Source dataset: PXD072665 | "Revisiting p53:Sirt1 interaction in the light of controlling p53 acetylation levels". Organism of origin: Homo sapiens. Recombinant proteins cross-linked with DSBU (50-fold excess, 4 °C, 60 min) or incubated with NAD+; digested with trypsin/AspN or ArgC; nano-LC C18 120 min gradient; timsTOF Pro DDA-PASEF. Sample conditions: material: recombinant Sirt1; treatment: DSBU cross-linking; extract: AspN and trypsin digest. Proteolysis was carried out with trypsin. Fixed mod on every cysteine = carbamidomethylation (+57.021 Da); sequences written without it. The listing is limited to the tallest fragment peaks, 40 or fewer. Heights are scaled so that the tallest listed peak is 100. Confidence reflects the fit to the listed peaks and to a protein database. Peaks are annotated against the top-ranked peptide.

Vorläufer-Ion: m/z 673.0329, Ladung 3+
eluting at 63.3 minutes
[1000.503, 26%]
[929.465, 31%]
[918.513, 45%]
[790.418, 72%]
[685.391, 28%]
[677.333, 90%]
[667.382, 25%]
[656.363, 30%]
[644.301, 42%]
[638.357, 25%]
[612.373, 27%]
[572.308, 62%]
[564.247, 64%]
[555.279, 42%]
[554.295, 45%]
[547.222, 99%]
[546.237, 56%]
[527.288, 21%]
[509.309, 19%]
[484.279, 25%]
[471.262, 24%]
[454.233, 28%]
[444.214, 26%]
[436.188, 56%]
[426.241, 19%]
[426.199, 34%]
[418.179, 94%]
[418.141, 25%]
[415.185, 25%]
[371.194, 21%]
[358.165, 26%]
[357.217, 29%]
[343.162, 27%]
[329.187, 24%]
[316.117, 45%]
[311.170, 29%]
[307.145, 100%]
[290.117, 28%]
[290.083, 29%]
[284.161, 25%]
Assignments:
y2 +CK 307.145
y3 +E 436.188
y4 +Q 564.247
y5 +L 677.333
y6 +L 790.418
y7 +K 918.513
b3 +KDI 357.217
b4 +N 471.262
b5 +T 572.308
b6 +I 685.391
b8 +ED 929.465
b9 +A 1000.503
y2-17 290.117
y3-18 418.179
y4-18 546.237
y4-17 547.222
b4-17 454.233
b5-18 554.295
b5-17 555.279
b6-18 667.382
EC internal 290.083
EDA internal 316.117
INT internal 329.187
DIN internal 343.162
IED internal 358.165
LQE internal 371.194
EDAV internal 415.185
QEC internal 418.141
DINT internal 444.214
LLQE internal 484.279
ID: KDINTIEDAVKLLQECK - confident
Modified residues: only the fixed ones
Mass error: +10.3 ppm
Matched intensity: 83%
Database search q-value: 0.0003
Protein match: NAD-dependent protein deacetylase sirtuin-1 (SIRT1, Q96EB6)
Measured neutral mass: 2016.077 Da
Order taken from the database: K1-I3, E7-D8, C16-K17